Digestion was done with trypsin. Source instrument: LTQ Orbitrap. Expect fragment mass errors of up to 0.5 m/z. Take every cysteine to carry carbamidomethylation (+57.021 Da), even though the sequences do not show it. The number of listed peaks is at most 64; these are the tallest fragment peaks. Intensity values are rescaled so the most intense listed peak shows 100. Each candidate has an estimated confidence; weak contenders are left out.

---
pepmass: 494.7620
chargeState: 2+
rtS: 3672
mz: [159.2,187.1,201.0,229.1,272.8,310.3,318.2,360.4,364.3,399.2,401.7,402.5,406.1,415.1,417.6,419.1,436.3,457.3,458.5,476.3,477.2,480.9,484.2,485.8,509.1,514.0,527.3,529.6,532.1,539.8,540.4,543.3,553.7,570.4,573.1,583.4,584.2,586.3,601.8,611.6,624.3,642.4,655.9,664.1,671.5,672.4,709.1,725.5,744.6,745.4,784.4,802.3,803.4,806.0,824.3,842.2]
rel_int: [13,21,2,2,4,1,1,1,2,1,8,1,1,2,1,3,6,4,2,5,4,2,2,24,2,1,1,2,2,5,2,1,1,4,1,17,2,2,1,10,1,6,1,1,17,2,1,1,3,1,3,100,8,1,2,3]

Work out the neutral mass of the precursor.
Result 987.509 Da; calc: (m/z − 1.00728) × 2.

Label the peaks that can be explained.
457.3	y3
570.4	y4
671.5	y5
802.3	y6
401.7	y6++
187.1	b2
419.1	b4
532.1	b5
842.2	b7
784.4	y6-H2O
824.3	b7-H2O
159.2	a2
485.8	prec-H2O++
672.4	y5 M+1
803.4	y6 M+1

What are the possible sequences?
SVMTIFYK
Probability: 0.99

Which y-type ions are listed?
y3, y4, y5 and y6.

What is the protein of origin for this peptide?
Tubuliform egg casing silk strands structural domain-containing protein (NPIL_571941, A0A8X6MY14), residues 440 to 447.